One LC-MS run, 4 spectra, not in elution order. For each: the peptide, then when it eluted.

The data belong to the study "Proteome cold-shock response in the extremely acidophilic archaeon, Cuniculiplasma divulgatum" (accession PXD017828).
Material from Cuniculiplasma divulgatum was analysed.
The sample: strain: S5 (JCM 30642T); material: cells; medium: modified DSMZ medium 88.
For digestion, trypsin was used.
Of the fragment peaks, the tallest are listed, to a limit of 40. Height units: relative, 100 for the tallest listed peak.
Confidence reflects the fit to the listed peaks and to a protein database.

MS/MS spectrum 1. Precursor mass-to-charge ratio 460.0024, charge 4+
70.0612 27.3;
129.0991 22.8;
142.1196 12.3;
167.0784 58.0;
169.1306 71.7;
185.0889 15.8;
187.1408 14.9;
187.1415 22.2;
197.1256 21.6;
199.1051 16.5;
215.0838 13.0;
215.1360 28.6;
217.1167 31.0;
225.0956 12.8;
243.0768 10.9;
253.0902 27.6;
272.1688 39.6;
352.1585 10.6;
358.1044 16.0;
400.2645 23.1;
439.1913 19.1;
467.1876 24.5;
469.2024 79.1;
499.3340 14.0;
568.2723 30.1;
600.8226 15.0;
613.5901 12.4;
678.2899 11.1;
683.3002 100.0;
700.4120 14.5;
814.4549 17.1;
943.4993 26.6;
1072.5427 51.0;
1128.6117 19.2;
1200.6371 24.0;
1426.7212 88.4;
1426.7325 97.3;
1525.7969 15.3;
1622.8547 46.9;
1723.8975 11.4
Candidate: LTPVPEKEENSNVKPR
How sure: high
Fragment annotation:
187.14,a2
197.13,b2-H2O
272.17,y2
400.26,y3
499.33,y4
600.82,y10++
700.41,y6
814.45,y7
943.50,y8
1072.54,y9
1200.64,y10
1426.73,y12
1525.80,y13
1622.85,y14
1723.90,y15
Eluted at 35.8 min

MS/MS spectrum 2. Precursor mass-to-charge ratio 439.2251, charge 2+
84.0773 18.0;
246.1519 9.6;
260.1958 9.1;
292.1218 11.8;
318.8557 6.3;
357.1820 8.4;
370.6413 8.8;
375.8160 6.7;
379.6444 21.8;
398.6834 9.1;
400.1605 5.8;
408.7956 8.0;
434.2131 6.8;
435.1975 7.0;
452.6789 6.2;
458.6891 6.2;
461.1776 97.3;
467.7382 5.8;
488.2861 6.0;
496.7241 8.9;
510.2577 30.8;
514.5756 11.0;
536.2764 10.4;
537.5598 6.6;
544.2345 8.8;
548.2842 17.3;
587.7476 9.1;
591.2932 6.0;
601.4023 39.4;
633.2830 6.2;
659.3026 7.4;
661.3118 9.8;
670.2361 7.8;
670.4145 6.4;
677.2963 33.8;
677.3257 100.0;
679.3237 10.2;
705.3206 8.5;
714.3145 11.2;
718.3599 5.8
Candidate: SIEIMER
How sure: fairly high
Fragment annotation:
435.20,y3
548.28,y4
677.33,y5
Eluted at 44.3 min

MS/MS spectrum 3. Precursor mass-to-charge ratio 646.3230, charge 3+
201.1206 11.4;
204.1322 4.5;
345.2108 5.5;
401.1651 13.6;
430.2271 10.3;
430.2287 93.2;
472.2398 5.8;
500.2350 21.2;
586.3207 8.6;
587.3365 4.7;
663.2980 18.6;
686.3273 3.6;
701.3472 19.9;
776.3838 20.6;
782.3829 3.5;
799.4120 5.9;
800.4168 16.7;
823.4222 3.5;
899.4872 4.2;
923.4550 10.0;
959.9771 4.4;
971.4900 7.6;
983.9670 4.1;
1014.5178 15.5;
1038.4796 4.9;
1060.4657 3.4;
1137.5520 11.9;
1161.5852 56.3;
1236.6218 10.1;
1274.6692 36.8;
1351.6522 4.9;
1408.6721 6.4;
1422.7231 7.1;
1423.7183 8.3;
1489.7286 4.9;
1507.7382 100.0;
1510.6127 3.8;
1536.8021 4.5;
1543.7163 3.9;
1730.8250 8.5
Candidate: DLGDVYLFDVVDGVPEGK
How sure: high
Fragment annotation:
201.12,a2
204.13,y2
401.17,b4
430.23,y4
472.24,a5
500.24,b5
586.32,y6
663.30,b6
701.35,y7
776.38,b7
800.42,y8
899.49,y9
923.46,b8
1014.52,y10
1038.48,b9
1137.55,b10
1161.59,y11
1236.62,b11
1274.67,y12
1351.65,b12
1408.67,b13
1489.73,b14-H2O
1507.74,b14
1536.80,y14
Eluted at 77.1 min

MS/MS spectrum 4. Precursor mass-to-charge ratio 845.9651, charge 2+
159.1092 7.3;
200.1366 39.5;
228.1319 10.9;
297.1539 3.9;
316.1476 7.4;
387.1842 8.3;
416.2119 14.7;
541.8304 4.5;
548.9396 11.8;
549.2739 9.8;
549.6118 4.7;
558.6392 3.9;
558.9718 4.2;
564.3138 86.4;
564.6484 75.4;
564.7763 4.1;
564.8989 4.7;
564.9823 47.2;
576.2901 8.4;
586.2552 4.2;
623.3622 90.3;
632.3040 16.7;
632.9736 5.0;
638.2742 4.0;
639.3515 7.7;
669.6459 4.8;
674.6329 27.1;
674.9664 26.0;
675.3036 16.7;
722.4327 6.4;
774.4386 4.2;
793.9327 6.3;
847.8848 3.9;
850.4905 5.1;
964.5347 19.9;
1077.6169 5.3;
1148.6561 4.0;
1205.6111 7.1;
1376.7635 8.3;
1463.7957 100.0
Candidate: NISVEAINQVPTHLR
How sure: high
Fragment annotation:
200.14,a2
228.13,b2
297.15,b3-H2O
316.15,int(SVE)
387.18,int(SVEA)
623.36,y5
639.35,y11++
722.43,y6
850.49,y7
964.53,y8
1077.62,y9
1148.66,y10
1376.76,y12
1463.80,y13
Eluted at 54.7 min